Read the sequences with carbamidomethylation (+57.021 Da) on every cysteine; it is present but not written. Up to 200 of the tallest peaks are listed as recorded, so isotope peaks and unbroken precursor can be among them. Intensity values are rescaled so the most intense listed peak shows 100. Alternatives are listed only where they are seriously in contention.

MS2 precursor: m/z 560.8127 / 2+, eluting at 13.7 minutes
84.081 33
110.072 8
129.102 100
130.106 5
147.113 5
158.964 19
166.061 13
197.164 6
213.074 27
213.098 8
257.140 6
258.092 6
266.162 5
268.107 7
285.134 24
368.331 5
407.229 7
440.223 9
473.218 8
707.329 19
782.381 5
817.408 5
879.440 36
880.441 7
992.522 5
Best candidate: KLPCSKPYK [confident, 99%]
PTMs: only the fixed ones
Precursor error: -0.2 ppm
Bonds covered: 5 of 8
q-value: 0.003
Neutral mass: 1119.611 Da
Order taken from the database: C4-K6, P7-Y8
Annotation: 147.113 y1 | 407.229 y3 | 782.381 y6 | 879.440 y7 | 440.223 y7²⁺ | 992.522 y8 | 129.102 y1-H2O | 84.081 imm K-NH3 | 130.106 y1-H2O M+1 | 880.441 y7 M+1

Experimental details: Species sampled: Dreissena polymorpha. Peptides were generated by digestion with trypsin. Data acquired on Q Exactive HF.